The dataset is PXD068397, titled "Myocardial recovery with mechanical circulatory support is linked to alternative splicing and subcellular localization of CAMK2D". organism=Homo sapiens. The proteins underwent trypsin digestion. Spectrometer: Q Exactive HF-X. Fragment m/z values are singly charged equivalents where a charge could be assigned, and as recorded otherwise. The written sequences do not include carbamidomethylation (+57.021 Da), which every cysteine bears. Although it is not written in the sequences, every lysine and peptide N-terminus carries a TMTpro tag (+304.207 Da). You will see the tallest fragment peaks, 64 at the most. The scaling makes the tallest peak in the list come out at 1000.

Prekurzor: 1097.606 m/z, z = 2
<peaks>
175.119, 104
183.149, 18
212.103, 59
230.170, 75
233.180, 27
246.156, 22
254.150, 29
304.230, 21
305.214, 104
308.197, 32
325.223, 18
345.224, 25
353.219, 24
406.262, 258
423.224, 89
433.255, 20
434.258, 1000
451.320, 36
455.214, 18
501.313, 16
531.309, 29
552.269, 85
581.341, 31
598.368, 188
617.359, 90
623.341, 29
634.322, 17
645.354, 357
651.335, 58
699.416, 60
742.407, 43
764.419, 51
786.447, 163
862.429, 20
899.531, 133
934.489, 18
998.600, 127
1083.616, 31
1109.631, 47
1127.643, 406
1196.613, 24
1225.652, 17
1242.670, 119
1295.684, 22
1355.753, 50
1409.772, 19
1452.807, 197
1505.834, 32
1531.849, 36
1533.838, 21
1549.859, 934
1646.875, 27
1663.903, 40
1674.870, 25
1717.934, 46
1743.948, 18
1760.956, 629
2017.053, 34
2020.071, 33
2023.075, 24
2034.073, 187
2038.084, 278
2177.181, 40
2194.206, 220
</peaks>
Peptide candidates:
1. EPNPPIDEVISTPGVVAR (confident)
PTMs: only the fixed ones; Molecular formula: C91[13C]7H161N23[15N]2O31; Monoisotopic mass: 2193.1966 Da; Explained intensity: 84%; Bond coverage: 16 of 17; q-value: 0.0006; Protein match: Importin subunit alpha-5 (KPNA1, P52294); Protein positions: 113-130; Observed mass: 2193.197 Da; Residues the ladder does not order: G14-V15
Peak assignments: 175.12 y1; 212.10 PN internal; 246.16 y2; 254.15 PGV internal; 305.21 whole tag; 308.20 PPI internal; 345.22 y3; 353.22 PGVV internal; 406.26 a1; 423.22 PPID internal; 434.26 b1; 455.21 PIDE internal; 501.31 y5; 531.31 b2; 552.27 PPIDE internal; 581.34 y6-17; 598.37 y6; 617.36 a3; 634.32 PNPPID internal; 645.35 b3; 651.34 PPIDEV internal; 699.42 y7; 742.41 b4; 786.45 y8; 899.53 y9; 998.60 y10; 1109.63 y11-18; 1127.64 y11; 1196.61 b8; 1225.65 y12-17; 1242.67 y12; 1295.68 b9; 1355.75 y13; 1452.81 y14; 1531.85 y15-18; 1549.86 y15; 1646.88 y16-17; 1663.90 y16; 1760.96 y17; 2194.21 precursor